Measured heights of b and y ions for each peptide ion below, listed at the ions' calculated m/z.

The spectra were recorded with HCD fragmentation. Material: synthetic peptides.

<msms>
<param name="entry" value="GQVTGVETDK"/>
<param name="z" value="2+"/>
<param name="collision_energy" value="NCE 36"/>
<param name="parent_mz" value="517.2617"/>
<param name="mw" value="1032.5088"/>
<mz_array>147.113 186.087 262.140 285.156 363.187 492.230 591.298 648.320 749.368 848.436</mz_array>
<intensity_array>21 100 33 9 33 22 8 40 64 41</intensity_array>
<label>"y1" "b2" "y2" "b3" "y3" "y4" "y5" "y6" "y7" "y8"</label>
</msms>

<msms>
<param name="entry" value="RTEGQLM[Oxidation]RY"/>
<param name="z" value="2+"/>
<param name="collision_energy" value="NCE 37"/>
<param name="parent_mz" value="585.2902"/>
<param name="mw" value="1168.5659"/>
<mz_array>182.081 258.156 338.182 387.199 444.220 494.753 572.279 685.363 832.398</mz_array>
<intensity_array>39 13 28 42 18 26 94 100 18</intensity_array>
<label>"y1" "b2" "y2" "b3" "b4" "b8(2+)" "b5" "b6" "b7"</label>
</msms>

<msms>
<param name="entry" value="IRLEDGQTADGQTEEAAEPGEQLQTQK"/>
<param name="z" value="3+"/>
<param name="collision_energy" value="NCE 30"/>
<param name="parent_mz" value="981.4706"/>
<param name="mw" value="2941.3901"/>
<mz_array>147.113 270.192 275.171 376.219 504.278 512.319 514.772 550.273 578.783 617.362 627.346 642.813 693.336 745.420 757.858 812.426 822.379 857.898 874.463 893.416 913.474 931.484 984.511 1028.537 1099.538 1156.559 1157.580 1228.617 1284.618 1299.654 1385.666 1428.697 1514.708 1643.751</mz_array>
<intensity_array>3 4 2 10 8 4 33 1 1 9 12 1 7 6 3 10 7 5 4 1 9 7 14 100 16 5 14 11 11 6 3 3 3 1</intensity_array>
<label>"y1" "b2" "y2" "y3" "y4" "b4" "y9(2+)" "b10(2+)" "b11(2+)" "y5" "b5" "b12(2+)" "b13(2+)" "y6" "b14(2+)" "b7" "b15(2+)" "b16(2+)" "y7" "b17(2+)" "b8" "y8" "b9" "y9" "b10" "b11" "y10" "y11" "b12" "y12" "b13" "y13" "b14" "b15"</label>
</msms>

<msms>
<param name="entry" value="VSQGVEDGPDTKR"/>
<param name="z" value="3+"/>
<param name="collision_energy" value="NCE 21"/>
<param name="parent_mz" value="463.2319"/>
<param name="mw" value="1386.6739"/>
<mz_array>175.119 187.108 202.634 303.214 308.674 315.166 337.185 372.188 394.698 404.262 459.220 471.256 508.754 519.289 537.265 600.299 601.294 607.288 644.810 673.363 715.326 772.347 788.390 917.432 1016.501 1073.522</mz_array>
<intensity_array>1 21 1 1 1 2 14 2 5 2 11 2 6 1 70 1 64 1 100 5 1 1 2 2 1 1</intensity_array>
<label>"y1" "b2" "y3(2+)" "y2" "y5(2+)" "b3" "y6(2+)" "b4" "y7(2+)" "y3" "y8(2+)" "b5" "y9(2+)" "y4" "y10(2+)" "b6" "y11(2+)" "b12(2+)" "y12(2+)" "y6" "b7" "b8" "y7" "y8" "y9" "y10"</label>
</msms>

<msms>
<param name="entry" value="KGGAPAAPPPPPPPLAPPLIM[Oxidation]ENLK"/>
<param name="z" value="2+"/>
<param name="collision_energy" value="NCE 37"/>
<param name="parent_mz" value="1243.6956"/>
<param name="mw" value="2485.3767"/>
<mz_array>147.113 186.124 243.145 260.197 314.182 374.240 411.235 482.272 503.282 519.790 553.309 568.317 650.362 673.385 676.386 708.904 724.913 747.415 763.402 773.439 821.965 844.468 870.492 876.486 919.018 941.520 973.539 1038.573 1038.582 1070.591 1141.629 1345.763 1351.765 1416.800 1448.818 1545.871 1642.924 1739.976 1837.029 1837.073</mz_array>
<intensity_array>12 13 4 11 30 15 29 31 14 5 100 15 42 5 12 5 44 45 7 33 33 22 18 3 7 14 9 5 5 73 13 4 12 20 15 18 14 7 4 4</intensity_array>
<label>"y1" "b2" "b3" "y2" "b4" "y3" "b5" "b6" "y4" "b12(2+)" "b7" "b13(2+)" "b8" "b15(2+)" "y12(2+)" "b16(2+)" "y13(2+)" "b9" "y6" "y14(2+)" "y15(2+)" "b10" "y16(2+)" "y7" "y17(2+)" "b11" "y8" "b12" "y20(2+)" "y9" "y10" "b15" "y12" "b16" "y13" "y14" "y15" "y16" "y17" "b20"</label>
</msms>

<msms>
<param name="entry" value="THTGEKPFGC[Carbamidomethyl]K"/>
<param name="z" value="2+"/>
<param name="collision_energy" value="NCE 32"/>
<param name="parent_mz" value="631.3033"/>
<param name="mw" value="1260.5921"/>
<mz_array>147.113 239.114 307.143 340.162 364.165 526.226 558.251 580.779 608.286 654.321 736.381 922.445 1023.493 1115.494</mz_array>
<intensity_array>9 100 8 15 9 4 6 24 42 4 10 33 69 3</intensity_array>
<label>"y1" "b2" "y2" "b3" "y3" "b5" "b10(2+)" "y10(2+)" "y5" "b6" "y6" "y8" "y9" "b10"</label>
</msms>

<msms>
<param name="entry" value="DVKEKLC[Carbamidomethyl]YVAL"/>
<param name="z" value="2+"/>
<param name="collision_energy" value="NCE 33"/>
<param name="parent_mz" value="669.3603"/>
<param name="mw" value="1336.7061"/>
<mz_array>132.102 203.139 215.103 343.198 357.213 472.240 562.313 568.294 603.813 713.419 873.450 995.523 1036.513 1135.582</mz_array>
<intensity_array>100 80 52 9 8 20 33 22 20 10 19 17 24 17</intensity_array>
<label>"y1" "y2" "b2" "b3" "b6(2+)" "b4" "y9(2+)" "b9(2+)" "b10(2+)" "b6" "b7" "y8" "b8" "b9"</label>
</msms>